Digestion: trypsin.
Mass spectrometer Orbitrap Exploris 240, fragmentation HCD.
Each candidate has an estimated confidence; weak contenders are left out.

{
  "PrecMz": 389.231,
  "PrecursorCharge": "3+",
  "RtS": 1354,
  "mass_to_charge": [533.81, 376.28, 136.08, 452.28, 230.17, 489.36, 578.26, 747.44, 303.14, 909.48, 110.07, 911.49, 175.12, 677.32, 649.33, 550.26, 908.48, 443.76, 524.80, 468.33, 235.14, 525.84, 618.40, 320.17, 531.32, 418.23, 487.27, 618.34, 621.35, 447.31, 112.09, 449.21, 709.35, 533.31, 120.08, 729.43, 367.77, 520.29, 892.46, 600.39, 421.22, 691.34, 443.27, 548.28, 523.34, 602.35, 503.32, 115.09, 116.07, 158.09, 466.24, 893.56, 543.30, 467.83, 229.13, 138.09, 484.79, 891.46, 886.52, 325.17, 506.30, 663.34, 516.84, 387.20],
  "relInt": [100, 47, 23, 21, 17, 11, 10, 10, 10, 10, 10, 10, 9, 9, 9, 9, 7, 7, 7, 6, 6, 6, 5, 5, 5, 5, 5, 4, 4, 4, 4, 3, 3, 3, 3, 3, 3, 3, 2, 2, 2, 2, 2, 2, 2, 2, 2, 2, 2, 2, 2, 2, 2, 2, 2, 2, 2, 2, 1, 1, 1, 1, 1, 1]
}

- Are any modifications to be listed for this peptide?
  Yes. Mods: a TMT 6/10/11-plex tag on K7.

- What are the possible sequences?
  VYREELK[+229.1629]
Est. probability: 99%

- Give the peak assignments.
  112.09  immonium R-NH3
136.08  immonium Y
230.17  cleaved tag
235.14  a2
320.17  internal YR
376.28  y1
387.20  b6-NH3++
443.27  y5-H2O++
443.76  y5-NH3++
449.21  internal YRE
452.28  y5++
489.36  y2
520.29  a4
524.80  y6-H2O++
533.81  y6++
548.28  b4
578.26  internal YREE
600.39  y3-H2O
618.40  y3
649.33  a5
677.32  b5
729.43  y4-H2O
747.44  y4
886.52  y5-NH3

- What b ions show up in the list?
  b4 and b5.